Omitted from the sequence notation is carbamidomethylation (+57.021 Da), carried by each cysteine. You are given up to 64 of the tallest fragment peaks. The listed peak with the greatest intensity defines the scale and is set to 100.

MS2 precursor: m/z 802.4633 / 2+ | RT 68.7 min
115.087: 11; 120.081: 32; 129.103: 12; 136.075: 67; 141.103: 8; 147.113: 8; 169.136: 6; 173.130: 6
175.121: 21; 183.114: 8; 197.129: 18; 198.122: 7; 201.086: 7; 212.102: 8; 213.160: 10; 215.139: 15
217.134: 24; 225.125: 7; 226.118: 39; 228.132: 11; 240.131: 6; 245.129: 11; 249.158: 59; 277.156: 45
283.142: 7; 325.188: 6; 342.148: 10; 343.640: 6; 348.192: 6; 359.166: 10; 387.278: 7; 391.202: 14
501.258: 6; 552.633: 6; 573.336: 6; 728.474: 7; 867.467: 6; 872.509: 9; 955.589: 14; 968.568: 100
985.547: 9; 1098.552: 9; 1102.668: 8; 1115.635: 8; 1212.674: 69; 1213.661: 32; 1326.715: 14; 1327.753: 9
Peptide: LYPQFGAVAALNLVK [0.90]
Modifications: none | Theoretical neutral mass: 1602.9134 Da | Precursor error: -0.8 ppm | Intensity explained: 32% | Bond coverage: 5 of 14 | Order not shown by the fragments: L1-Y2, P3-Q4, G6-V8, A9-V14
Ions assigned:
- Imm-Y, 136.075
- a2, 249.158
- b2, 277.156
- Imm-F, 120.081
- y10, 955.589
- y1-H2O, 129.103
- y13, 1327.753
- y1, 147.113
- y11, 1102.668
- y7, 728.474
Apparently also in the isolation window: YLNPFPANLGEVLR (2+), giving y1 175.121, b3 391.202, y5 573.336, y11 1212.674, y12 1326.715

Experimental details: Organism(s): Mycobacterium tuberculosis. Conditions of this sample: material: cells; medium: Middlebrook 7H9 with OADC; extract: whole-cell lysate, in-gel trypsin digest. Protein cleavage by trypsin. The mass spectrometer used for acquisition was Q Exactive.